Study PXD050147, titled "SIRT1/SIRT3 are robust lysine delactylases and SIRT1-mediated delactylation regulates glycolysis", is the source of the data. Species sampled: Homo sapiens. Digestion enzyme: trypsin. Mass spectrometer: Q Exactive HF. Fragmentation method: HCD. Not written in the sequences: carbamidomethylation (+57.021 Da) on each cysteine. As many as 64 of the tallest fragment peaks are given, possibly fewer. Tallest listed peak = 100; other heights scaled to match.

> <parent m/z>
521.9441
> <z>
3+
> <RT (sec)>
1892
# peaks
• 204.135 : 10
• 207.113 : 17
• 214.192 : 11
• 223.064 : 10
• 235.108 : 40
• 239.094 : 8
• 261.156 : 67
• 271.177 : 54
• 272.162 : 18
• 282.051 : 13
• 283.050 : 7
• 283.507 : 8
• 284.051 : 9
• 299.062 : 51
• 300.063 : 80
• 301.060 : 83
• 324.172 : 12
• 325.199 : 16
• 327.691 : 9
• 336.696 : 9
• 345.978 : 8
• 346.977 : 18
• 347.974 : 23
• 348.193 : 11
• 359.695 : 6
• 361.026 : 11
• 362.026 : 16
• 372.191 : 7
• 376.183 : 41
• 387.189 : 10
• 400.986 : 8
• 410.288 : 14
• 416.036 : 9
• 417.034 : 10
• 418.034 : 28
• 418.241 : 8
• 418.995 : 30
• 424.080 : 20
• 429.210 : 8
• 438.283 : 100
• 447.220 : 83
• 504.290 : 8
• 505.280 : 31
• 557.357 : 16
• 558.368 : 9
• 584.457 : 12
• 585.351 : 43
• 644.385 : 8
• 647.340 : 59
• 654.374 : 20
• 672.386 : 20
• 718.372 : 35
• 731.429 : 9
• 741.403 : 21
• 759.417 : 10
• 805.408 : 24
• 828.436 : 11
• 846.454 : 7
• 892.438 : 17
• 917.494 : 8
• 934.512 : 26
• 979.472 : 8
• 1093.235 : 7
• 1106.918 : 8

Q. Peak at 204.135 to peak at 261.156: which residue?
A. The match is glycine (G): gap 57.021, residue mass 57.021.

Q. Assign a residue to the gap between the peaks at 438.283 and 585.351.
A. A gap of 147.068 fits phenylalanine (F), residue mass 147.068.

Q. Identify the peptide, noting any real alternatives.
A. RPALFSSSAK[+72.0211]ADGGK
Estimated confidence: 90%

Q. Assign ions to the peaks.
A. 204.135 is y2; 261.156 is y3; 376.183 is y4; 447.220 is y5; 647.340 is y6; 324.172 is y6(2+); 718.372 is y7; 359.695 is y7(2+); 805.408 is y8; 892.438 is y9; 979.472 is y10; 325.199 is b3; 438.283 is b4; 585.351 is b5; 672.386 is b6; 336.696 is b6(2+); 759.417 is b7; 846.454 is b8; 917.494 is b9; 429.210 is y5-H2O; 654.374 is b6-H2O; 327.691 is b6-H2O(2+); 741.403 is b7-H2O; 828.436 is b8-H2O; 410.288 is a4; 557.357 is a5; 644.385 is a6; 207.113 is FS-CO internal; 235.108 is FS internal; 272.162 is AK[+72.0211] internal; 348.193 is LFS internal; 387.189 is K[+72.0211]AD internal

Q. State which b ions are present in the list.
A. b3, b4, b5, b6, b7, b8 and b9.

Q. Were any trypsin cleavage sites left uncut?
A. Missed sites: 0.